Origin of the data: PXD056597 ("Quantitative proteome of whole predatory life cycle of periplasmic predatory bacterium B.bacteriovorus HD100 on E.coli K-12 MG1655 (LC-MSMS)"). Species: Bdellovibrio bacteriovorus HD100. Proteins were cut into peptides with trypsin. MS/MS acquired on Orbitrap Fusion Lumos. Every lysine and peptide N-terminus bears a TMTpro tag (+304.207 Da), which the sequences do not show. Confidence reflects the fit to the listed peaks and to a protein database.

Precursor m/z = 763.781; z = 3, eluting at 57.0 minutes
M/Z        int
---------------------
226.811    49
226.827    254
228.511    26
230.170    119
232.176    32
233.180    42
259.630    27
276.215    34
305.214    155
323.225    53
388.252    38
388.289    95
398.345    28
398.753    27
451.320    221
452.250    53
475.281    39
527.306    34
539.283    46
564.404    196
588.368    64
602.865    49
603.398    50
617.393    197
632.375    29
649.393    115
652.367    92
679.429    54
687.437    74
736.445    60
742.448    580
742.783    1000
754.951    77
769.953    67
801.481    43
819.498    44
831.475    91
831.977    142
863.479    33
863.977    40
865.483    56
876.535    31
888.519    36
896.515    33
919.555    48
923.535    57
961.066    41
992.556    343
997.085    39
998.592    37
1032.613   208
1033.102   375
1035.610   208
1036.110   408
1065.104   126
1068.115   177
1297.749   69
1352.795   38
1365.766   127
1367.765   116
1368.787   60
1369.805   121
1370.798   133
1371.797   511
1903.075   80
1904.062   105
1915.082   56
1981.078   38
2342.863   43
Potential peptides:
  M(ox)SLVNKPSEDIK: 0.99
Modified residues: oxidation on M1; Chemical formula: C82[13C]21H176N18[15N]6O30S; Monoisotopic mass: 2288.3232 Da; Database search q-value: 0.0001; Protein: Beta sliding clamp (dnaN, Q6MRS0); Location: 177-188; Organism: Bdellovibrio bacteriovorus; Order not fixed by the main ion series: P7-E9
Identified fragments: parent-CH4SO³⁺ iso1 (742.783) | parent-CH4SO³⁺ (742.448) | y6 (992.556) | y1 (451.320) | y2 (564.404) | tag ion (305.214) | b6²⁺ (649.393) | b3 (652.367) | b4-CH4SO (687.437) | y8²⁺ (769.953) | b3-CH4SO (588.368) | b5 (865.483) | y3 (679.429) | b1 (452.250) | y11²⁺ (919.555) | b2 (539.283) | y9²⁺ (819.498) | b5-CH4SO (801.481) | b10²⁺ iso1 (863.977) | b2-CH4SO (475.281) | b10²⁺ (863.479)